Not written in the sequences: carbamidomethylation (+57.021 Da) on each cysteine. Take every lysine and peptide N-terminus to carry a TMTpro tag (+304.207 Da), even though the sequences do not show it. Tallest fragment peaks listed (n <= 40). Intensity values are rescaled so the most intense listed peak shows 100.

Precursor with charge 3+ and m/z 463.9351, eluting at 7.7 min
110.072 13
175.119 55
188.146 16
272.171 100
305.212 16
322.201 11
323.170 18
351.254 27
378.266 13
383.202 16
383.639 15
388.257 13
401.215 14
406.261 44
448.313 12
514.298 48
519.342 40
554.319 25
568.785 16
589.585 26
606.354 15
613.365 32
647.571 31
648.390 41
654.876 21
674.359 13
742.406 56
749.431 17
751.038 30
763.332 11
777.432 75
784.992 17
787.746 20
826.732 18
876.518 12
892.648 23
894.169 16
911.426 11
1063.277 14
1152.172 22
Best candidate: TLEEVLEPR (secure)
PTMs: only the fixed ones | Theoretical neutral mass: 1388.7836 Da | Share of listed intensity explained: 55% | Bond coverage: 8 of 8 | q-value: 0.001 | Source protein: Protein tweety homolog 1 (TTYH1, Q9H313) | Protein positions: 157-165 | Protein's organism: Homo sapiens | Order taken from the database: none
Matched peaks: {"175.119": "y1", "272.171": "y2", "305.212": "whole tag", "378.266": "a1", "383.202": "y3-H2O", "401.215": "y3", "406.261": "b1", "514.298": "y4", "519.342": "b2", "613.365": "y5", "648.390": "b3", "742.406": "y6", "749.431": "a4", "777.432": "b4"}

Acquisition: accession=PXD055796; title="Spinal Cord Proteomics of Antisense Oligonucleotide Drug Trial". The sample was sourced from Homo sapiens. Sample details: run type: fraction series; material: spinal cord tissue; extract: high-pH reversed-phase peptide fraction; fraction: 57. Cleavage enzyme: trypsin. MS2 spectra: HCD, acquired on Orbitrap Astral.